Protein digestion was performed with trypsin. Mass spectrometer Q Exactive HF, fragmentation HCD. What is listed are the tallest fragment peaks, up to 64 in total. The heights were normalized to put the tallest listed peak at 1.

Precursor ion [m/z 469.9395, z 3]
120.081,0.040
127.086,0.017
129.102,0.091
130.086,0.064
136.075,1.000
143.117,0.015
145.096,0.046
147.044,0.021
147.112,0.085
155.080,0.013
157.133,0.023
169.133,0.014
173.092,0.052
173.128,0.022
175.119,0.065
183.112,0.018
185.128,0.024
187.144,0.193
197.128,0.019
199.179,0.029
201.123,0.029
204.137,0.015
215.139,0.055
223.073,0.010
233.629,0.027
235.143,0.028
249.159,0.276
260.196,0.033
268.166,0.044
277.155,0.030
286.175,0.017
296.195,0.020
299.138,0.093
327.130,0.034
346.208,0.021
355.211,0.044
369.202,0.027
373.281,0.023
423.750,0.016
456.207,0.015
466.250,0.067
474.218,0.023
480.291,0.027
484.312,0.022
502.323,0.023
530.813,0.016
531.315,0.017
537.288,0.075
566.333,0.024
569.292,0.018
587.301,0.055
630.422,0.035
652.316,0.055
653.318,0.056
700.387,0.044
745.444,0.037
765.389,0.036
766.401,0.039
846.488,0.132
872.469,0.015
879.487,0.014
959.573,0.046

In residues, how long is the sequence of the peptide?
Peptide length = 12 residues.

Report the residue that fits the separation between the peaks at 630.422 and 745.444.
gap=115.022; residue=aspartate (D); residue mass=115.027

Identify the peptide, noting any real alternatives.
{"YIATITDKELLK": "99%"}

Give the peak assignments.
imm. Y: 136.075
a2: 249.159
y3++: 187.144
y7: 846.488
y1-H2O: 129.102
y1: 147.112
y1-NH3: 130.086
int TI: 215.139
int AT: 173.092
int AT-CO: 145.096
y8: 959.573
int IAT-H2O: 268.166
y6: 745.444
y5: 630.422
y2: 260.196
b2: 277.155
y8++: 480.291
int IA: 185.128
y10++: 566.333
y3: 373.281
int TDKE: 474.218
int IA-CO: 157.133
y4: 502.323
y4-H2O: 484.312
int TI-H2O: 197.128
y9++ iso1: 531.315
int IAT: 286.175
y7++: 423.750
y9++: 530.813
int AT-H2O: 155.080